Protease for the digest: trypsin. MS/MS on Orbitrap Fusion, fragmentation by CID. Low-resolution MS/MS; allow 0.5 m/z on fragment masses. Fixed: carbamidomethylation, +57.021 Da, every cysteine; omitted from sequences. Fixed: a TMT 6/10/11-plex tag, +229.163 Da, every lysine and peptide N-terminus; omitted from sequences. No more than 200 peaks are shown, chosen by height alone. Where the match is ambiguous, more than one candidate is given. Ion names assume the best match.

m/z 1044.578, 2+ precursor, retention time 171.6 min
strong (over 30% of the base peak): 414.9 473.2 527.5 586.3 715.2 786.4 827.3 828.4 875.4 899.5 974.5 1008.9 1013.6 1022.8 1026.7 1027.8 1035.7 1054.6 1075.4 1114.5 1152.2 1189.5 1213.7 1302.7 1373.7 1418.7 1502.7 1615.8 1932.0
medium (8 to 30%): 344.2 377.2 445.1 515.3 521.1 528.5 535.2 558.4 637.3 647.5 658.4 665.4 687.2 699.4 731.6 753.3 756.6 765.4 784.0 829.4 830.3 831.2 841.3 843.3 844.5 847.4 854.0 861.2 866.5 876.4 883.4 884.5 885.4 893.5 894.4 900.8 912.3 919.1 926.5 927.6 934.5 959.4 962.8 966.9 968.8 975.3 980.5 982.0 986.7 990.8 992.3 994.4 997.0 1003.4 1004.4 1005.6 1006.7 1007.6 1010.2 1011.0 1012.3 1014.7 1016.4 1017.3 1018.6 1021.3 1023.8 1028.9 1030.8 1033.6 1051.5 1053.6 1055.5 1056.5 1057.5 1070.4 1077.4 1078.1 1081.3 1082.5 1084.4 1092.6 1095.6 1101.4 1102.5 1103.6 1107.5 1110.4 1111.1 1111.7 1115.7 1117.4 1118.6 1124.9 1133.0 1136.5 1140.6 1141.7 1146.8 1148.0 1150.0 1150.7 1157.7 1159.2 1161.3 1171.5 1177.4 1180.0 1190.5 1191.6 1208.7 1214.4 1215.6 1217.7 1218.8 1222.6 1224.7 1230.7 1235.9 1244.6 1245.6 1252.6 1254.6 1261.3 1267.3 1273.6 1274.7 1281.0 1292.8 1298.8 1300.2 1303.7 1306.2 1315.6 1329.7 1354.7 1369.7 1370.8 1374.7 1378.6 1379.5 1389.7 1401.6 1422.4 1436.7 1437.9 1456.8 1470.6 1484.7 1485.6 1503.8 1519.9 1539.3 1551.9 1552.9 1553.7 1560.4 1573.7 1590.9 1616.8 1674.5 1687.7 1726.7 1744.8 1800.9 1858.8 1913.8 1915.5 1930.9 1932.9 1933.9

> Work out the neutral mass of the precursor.
From (m/z − 1.00728) × 2 we get 2087.141 Da.

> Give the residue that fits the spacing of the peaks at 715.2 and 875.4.
The residue matching the gap of 160.2 is cysteine (C) with carbamidomethylation, residue mass 160.0.

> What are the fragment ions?
1114.5 → y_10+
1373.7 → y_12+
1502.7 → y_13+ or b_11+
1035.7 → precursor-H2O++
786.4 → y_7+
974.5 → b_6+
473.2 → b_2+
715.2 → b_4+
1615.8 → y_14+
1302.7 → b_9+
1189.5 → b_8+
1013.6 → y_9+
875.4 → b_5+
899.5 → y_8+
586.3 → y_5+ or b_3+
1213.7 → y_11+
1075.4 → b_7+
1115.7 → y_10+ 13C
1484.7 → b_11-H2O+ or y_13-H2O+
1687.7 → b_13+
1800.9 → b_14+
699.4 → y_6+
344.2 → b_1+
1389.7 → b_10+
847.4 → a_5+
1190.5 → b_8+ 13C
1303.7 → b_9+ 13C
1374.7 → y_12+ 13C
1014.7 → y_9+ 13C
1171.5 → b_8-H2O+
1744.8 → y_15+
1616.8 → y_14+ 13C
1573.7 → b_12+
515.3 → y_4+
876.4 → b_5+ 13C

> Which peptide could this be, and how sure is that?
NELECVTNISLANIIR (90%)

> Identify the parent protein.
Actin-binding protein WASF1 (WASF1, Q92558), residues 24 to 39.

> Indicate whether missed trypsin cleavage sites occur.
None.

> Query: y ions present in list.
y4, y6, y7, y8, y9, y10, y11, y12, y14 and y15.